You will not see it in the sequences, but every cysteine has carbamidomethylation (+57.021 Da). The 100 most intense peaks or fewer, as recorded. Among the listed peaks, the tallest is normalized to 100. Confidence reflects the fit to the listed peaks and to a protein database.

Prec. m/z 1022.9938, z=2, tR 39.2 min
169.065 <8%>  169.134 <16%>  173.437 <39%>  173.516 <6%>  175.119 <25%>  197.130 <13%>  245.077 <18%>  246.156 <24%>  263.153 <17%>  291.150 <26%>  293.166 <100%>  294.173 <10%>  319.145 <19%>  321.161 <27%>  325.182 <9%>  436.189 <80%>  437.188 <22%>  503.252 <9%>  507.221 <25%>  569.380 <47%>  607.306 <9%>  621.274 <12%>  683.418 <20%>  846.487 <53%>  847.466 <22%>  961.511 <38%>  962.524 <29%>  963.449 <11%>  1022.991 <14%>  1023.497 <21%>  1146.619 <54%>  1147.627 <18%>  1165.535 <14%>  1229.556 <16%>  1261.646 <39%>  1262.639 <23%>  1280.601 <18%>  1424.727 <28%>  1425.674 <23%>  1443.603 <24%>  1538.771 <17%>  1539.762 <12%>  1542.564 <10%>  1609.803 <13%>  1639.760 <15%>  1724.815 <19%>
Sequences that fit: {"[+26.0157]-FFDANYDGKDYNPLLAR": "90%"}
Calculated monoisotopic mass: 2043.9690 Da
Precursor error: +2.0 ppm
Matched intensity: 64%
Bond coverage: 12 of 16
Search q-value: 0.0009
Protein match: Microtubule-associated protein RP/EB family member 3 (Mapre3, Q6PER3)
Position in protein: 114-130
Organism: Mus musculus
Neutral mass: 2043.973 Da
Labelled peaks:
175.119 → y1+
246.156 → y2+
293.166 → a2+
321.161 → b2+
436.189 → b3+
507.221 → b4+
569.380 → y5+
621.274 → b5+
683.418 → y6+
846.487 → y7+
961.511 → y8+
1022.991 → precursor++
1023.497 → precursor++ isotope
1146.619 → y10+
1147.627 → y10+ isotope
1261.646 → y11+
1262.639 → y11+ isotope
1424.727 → y12+
1538.771 → y13+
1539.762 → y13+ isotope
1609.803 → y14+
1724.815 → y15+

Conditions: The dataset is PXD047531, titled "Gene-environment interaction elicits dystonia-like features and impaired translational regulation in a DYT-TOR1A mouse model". The sample was sourced from Mus musculus. enzyme=trypsin. Instrument: Orbitrap Fusion; fragmentation: HCD.